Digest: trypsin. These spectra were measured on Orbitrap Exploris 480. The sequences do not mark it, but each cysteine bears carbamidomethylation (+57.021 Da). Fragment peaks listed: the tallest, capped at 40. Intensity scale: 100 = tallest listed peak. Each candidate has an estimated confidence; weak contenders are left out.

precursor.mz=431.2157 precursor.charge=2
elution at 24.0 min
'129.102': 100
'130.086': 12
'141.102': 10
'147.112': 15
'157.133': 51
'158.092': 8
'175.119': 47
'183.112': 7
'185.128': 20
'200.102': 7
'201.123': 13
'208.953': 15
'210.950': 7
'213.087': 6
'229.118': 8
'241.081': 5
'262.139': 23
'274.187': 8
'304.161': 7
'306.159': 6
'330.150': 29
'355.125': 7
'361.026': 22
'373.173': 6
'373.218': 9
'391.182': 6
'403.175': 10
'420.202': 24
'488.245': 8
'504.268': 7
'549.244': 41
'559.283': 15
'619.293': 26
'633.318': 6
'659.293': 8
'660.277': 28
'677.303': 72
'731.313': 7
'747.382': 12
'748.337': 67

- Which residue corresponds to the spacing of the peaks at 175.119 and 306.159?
  That is a gap of 131.040, so it matches methionine (M) (residue mass 131.040).

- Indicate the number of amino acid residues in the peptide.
  The peptide is 7 residues long.

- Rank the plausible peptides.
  {"LAQENMR": "99%"}

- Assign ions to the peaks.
  157.133,a2
158.092,y1-17
175.119,y1
185.128,b2
200.102,int(AQ)
306.159,y2
330.150,y5-18^2
403.175,y3-17
420.202,y3
549.244,y4
659.293,y5-18
660.277,y5-17
677.303,y5
731.313,y6-17
748.337,y6

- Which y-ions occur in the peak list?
  y1, y2, y3, y4, y5 and y6.

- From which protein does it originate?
  E3 ubiquitin-protein ligase BRE1A (RNF20, Q5VTR2, Homo sapiens), residues 225 to 231.

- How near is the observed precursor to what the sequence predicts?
  With a calculated m/z of 431.2160, the error comes to -0.7 ppm.

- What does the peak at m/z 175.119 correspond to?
  m/z 175.119 is due to y1, that is, the last residue (R), charge 1+.